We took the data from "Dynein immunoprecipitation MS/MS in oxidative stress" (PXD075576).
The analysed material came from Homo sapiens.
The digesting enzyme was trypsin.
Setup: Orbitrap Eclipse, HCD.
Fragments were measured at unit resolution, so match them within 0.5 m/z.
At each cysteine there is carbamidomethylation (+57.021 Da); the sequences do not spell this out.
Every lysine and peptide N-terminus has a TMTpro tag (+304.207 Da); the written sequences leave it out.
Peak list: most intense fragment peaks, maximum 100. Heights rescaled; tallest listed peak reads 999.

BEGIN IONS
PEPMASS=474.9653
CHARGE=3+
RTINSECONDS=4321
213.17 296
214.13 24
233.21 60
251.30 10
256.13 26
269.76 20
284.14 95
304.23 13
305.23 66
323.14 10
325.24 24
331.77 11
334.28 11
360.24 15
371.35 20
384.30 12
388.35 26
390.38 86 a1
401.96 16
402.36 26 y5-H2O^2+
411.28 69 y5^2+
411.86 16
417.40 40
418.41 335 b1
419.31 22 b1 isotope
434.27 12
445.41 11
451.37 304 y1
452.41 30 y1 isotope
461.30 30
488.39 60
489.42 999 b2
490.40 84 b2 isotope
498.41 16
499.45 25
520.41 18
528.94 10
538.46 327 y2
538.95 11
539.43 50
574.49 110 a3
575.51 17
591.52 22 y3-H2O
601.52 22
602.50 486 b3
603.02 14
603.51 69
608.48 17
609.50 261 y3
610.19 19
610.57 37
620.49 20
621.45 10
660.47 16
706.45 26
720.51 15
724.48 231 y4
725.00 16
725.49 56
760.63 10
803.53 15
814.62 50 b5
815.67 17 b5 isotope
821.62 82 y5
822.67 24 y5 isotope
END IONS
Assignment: IAIPDASK
P(correct): 99%
Modified residues: only the fixed ones; Molecular formula: C52[13C]14H113N11[15N]4O18; Calculated mass: 1421.8739 Da; Share of listed intensity explained: 71%; Cleavages seen: 7 of 7; Source protein: Dynactin subunit 3 (DCTN3, O75935); Species: Homo sapiens; Residues whose order the peaks leave open: none